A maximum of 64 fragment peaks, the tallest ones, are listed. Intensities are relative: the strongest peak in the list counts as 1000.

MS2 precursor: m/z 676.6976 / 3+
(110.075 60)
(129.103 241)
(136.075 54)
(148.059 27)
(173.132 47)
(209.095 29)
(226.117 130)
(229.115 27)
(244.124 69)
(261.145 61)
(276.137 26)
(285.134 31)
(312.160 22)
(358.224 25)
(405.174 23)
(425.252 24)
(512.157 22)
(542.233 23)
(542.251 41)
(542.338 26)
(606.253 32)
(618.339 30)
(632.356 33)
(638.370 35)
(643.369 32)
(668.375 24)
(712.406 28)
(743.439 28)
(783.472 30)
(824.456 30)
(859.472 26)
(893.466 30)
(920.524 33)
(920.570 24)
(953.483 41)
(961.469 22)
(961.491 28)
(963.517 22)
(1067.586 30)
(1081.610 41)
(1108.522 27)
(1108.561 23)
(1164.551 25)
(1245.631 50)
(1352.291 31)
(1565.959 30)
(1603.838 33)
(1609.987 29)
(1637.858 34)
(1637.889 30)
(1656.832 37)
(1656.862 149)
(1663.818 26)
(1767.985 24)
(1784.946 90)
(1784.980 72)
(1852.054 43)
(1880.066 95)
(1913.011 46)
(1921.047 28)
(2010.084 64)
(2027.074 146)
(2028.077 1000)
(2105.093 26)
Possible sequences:
#1 DKKAVIQHFQEKVESLE (confidence 99%)
Modifications: none
Chemical formula: C90H146N24O29
Error: +1.1 ppm
Bond coverage: 9 of 16
Protein: Amyloid-beta precursor protein (APP, P05067)
Protein positions: 427-443
Precursor neutral mass: 2027.071 Da
Order not shown by the fragments: A4-V5, I6-Q7, Q10-S15
Peaks accounted for: precursor at 2028.077, y14 at 1656.862, b2-H2O at 226.117, y15 at 1784.946, y2 at 261.145, y10 at 1245.631, y16 at 1913.011, b8 at 920.524, b9 at 1067.586, b7 at 783.472, y8 at 961.491, y1 at 148.059, b5 at 542.338, b4-H2O at 425.252, y9 at 1108.561

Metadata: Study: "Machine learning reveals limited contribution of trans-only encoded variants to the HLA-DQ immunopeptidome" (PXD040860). Biological source: Homo sapiens. Sample conditions: run type: fraction series; strain: IHW09072; material: HLA-homozygous B lymphoblastoid cells; medium: RPMI with 15% fetal bovine serum and sodium pyruvate; extract: HLA-DQ-bound peptides (SPVL3 antibody affinity eluate); fraction: RP-HPLC fraction 22. The peptides went into the measurement without being digested by a protease. Which instrument? TripleTOF 5600.